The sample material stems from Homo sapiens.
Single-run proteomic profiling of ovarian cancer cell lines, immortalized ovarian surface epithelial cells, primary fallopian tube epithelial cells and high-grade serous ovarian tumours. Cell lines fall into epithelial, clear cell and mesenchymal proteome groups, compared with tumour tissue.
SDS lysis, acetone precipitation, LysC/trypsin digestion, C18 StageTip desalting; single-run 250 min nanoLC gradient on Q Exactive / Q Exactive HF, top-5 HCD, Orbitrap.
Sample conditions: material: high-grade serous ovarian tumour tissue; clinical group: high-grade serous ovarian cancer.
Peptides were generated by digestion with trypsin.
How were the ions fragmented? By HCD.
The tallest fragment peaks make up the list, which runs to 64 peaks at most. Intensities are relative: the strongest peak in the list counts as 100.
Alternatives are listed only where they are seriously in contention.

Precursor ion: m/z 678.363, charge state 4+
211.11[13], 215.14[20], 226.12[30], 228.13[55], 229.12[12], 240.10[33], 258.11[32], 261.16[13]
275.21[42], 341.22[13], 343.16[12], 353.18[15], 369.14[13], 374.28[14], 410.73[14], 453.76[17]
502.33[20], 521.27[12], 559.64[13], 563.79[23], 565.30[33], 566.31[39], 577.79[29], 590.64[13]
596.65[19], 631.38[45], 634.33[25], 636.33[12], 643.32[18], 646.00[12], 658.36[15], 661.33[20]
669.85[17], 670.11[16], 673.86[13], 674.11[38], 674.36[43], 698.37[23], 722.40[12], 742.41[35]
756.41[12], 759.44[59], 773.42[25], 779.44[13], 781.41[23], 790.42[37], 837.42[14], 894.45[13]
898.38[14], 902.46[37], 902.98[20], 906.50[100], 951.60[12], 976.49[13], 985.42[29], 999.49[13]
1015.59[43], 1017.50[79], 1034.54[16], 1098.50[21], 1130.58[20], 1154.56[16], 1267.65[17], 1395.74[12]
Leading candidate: ELDRFIQDHLKPSPQFQEQVKK
Chance of being right: 0.99
Mods: none
Share of listed intensity explained: 70%
Backbone bonds with an ion: 14 of 21
Organism: Homo sapiens
Precursor neutral mass: 2709.423 Da
Peak identities:
211.11[13] <unknown>, 215.14[20] <a2>, 226.12[30] <internal-PQ>, 228.13[55] <internal-QV>, 229.12[12] <internal-LD>, 240.10[33] <internal-QE-H2O>, 258.11[32] <internal-QE>, 261.16[13] <unknown>
275.21[42] <y2>, 341.22[13] <unknown>, 343.16[12] <unknown>, 353.18[15] <unknown>, 369.14[13] <unknown>, 374.28[14] <y3>, 410.73[14] <unknown>, 453.76[17] <y7++>
502.33[20] <y4>, 521.27[12] <unknown>, 559.64[13] <b14+++>, 563.79[23] <unknown>, 565.30[33] <unknown>, 566.31[39] <y9++>, 577.79[29] <b9++>, 590.64[13] <unknown>
596.65[19] <unknown>, 631.38[45] <y5>, 634.33[25] <b10++>, 636.33[12] <unknown>, 643.32[18] <b5-H2O>, 646.00[12] <unknown>, 658.36[15] <y11++>, 661.33[20] <b5>
669.85[17] <unknown>, 670.11[16] <unknown>, 673.86[13] <precursor-H2O++++>, 674.11[38] <precursor-NH3++++>, 674.36[43] <precursor-NH3++++ 13C>, 698.37[23] <b11++>, 722.40[12] <y12++>, 742.41[35] <y6-NH3>
756.41[12] <b6-H2O>, 759.44[59] <y6>, 773.42[25] <unknown>, 779.44[13] <unknown>, 781.41[23] <b13-H2O++>, 790.42[37] <b13++>, 837.42[14] <unknown>, 894.45[13] <b15-NH3++>
898.38[14] <unknown>, 902.46[37] <b7>, 902.98[20] <b15++>, 906.50[100] <y7>, 951.60[12] <unknown>, 976.49[13] <b16++>, 985.42[29] <unknown>, 999.49[13] <b8-H2O>
1015.59[43] <unknown>, 1017.50[79] <b8>, 1034.54[16] <unknown>, 1098.50[21] <unknown>, 1130.58[20] <unknown>, 1154.56[16] <b9>, 1267.65[17] <b10>, 1395.74[12] <b11>